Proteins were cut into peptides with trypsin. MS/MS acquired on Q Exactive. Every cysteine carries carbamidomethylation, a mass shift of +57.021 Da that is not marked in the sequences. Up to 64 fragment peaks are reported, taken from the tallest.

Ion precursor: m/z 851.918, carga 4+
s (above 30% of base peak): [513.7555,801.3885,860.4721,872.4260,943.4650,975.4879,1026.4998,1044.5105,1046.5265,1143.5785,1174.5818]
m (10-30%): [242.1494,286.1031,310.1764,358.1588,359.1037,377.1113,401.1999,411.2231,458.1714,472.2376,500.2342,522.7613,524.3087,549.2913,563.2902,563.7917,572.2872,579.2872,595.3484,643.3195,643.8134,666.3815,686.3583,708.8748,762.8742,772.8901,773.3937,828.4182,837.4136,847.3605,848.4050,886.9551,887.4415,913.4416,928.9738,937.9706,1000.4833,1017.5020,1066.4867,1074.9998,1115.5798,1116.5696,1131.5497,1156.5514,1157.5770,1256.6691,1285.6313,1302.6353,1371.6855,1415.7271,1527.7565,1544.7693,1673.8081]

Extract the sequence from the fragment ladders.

The precursor at m/z 851.918, charge 4+, has a neutral mass of 3403.643 Da.

y ions read from the C-terminal end; the starting point is water plus a proton (19.018):
y2 310.1764: +291.1586 = a gap that fits K + Y (order open)
y3 411.2231: +101.0467 = T
y4 524.3087: +113.0856 = L/I
y5 595.3484: +71.0397 = A
y6 666.3815: +71.0331 = A
y8 860.4721: +194.0906 = a gap that fits G + H, or P + P (order open)
y9 975.4879: +115.0158 = a mass that would fit D
y10 1046.5265: +71.0386 = A
y11 1174.5818: +128.0553 = Q
y12 1302.6353: +128.0535 = Q
y13 1415.7271: +113.0918 = L/I
y14 1544.7693: +129.0422 = E
y15 1673.8081: +129.0388 = E
How far from the last y ion to MH+? 1730.84 = a gap (residues unknown)

The b ions, taken from the N-terminus, build up from a proton (1.007):
b ion 686.3583: +685.3510 = a gap (residues unknown)
b ion 801.3885: +115.0302 = D
b ion 872.4260: +71.0375 = A
b ion 943.4650: +71.0390 = A
b ion 1044.5105: +101.0455 = T
b ion 1143.5785: +99.0680 = V
b ion 1256.6691: +113.0906 = L/I
b ion 1371.6855: +115.0164 = D

From b 1371.6855, y 1673.8081 and the neutral mass: 360.16 = a gap (residues unknown)

From these steps alone: (685.3510 Da)DAATVLD(360.16 Da)EELQQA(115.0158 Da)(194.0906 Da)AALT(291.1586 Da). Any L could be I.

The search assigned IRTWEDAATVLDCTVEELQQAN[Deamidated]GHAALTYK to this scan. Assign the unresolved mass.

IRTWE accounts for the 685.3510 gap (calc. 685.355).
C[Carbamidomethyl]TV accounts for the 360.16 gap (calc. 360.147).
N[Deamidated] accounts for the 115.0158 gap (calc. 115.027).
GH accounts for the 194.0906 gap (calc. 194.080).
YK accounts for the 291.1586 gap (calc. 291.158).
The peptide's calculated mass is 3403.635 Da.

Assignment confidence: confident
Ions assigned: int. LQ = 242.1494 | y2 = 310.1764 | int. VEE = 358.1588 | int. DCT-H2O = 359.1037 | int. DCT = 377.1113 | b6 2+ = 401.1999 | y3 = 411.2231 | b8 2+ = 472.2376 | int. EELQ = 500.2342 | b9-H2O 2+ = 513.7555 | b9 2+ = 522.7613 | y4 = 524.3087 | b10-H2O 2+ = 563.2902 | b10-H2O 2+ isotope = 563.7917 | b10 2+ = 572.2872 | y11-NH3 2+ = 579.2872 | y5 = 595.3484 | y12-NH3 2+ = 643.3195 | y6 = 666.3815 | b5 = 686.3583 | y14 2+ = 772.8901 | a6 = 773.3937 | b6 = 801.3885 | y15-H2O 2+ = 828.4182 | y15 2+ = 837.4136 | y8 = 860.4721 | b7 = 872.4260 | y16 2+ = 886.9551 | b8 = 943.4650 | y9 = 975.4879 | b9-H2O = 1026.4998 | b9 = 1044.5105 | y10 = 1046.5265 | y19-NH3 2+ = 1066.4867 | y19 2+ = 1074.9998 | a10 = 1115.5798 | y20 2+ = 1131.5497 | b10 = 1143.5785 | y11-NH3 = 1157.5770 | y11 = 1174.5818 | b11 = 1256.6691 | y12-NH3 = 1285.6313 | y12 = 1302.6353 | b12 = 1371.6855 | y13 = 1415.7271 | y14-NH3 = 1527.7565 | y14 = 1544.7693 | y15 = 1673.8081